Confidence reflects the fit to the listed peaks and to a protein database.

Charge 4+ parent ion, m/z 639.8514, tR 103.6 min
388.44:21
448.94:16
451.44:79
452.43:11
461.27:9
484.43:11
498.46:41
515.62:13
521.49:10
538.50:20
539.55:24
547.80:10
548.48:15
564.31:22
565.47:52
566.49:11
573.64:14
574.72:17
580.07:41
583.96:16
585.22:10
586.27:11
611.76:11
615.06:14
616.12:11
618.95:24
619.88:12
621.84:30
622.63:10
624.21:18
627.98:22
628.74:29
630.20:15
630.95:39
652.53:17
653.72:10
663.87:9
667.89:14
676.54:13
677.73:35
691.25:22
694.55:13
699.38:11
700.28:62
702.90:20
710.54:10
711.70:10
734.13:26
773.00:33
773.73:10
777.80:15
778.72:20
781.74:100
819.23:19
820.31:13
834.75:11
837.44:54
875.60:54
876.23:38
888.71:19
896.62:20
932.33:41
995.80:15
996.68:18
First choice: RDPVALEDVYPIHMILENK(+304.21), 0.99
Modifications: a TMTpro tag on K19; Molecular formula: C109[13C]7H187N27[15N]2O33S; Precursor mass error: +0.9 ppm; Share of listed intensity explained: 46%; Backbone bonds with an ion: 11 of 18; From protein: General transcription factor 3C polypeptide 1 (GTF3C1, Q12789); Order taken from the database: R1-L6, I12-M14
What each peak is: {"y1": 451.44, "y2": 565.47, "y3": 694.55, "y9++": 700.28, "y10++": 781.74, "y12++": 888.71, "b6": 652.53, "b8": 896.62, "b8++": 448.94, "b9++": 498.46, "b10++": 580.07, "b11++": 628.74, "b14++": 819.23, "b15++": 875.60, "b16++": 932.33, "b16+++": 621.84, "b17++": 996.68, "y1 iso1": 452.43, "y2 iso1": 566.49}

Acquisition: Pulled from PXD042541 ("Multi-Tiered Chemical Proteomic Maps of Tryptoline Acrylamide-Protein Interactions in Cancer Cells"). The specimen is from Homo sapiens. Recorded for this sample: strain: Ramos; material: cells. Protease for the digest: trypsin. Acquired with CID fragmentation. Expect fragment mass errors of up to 0.5 m/z.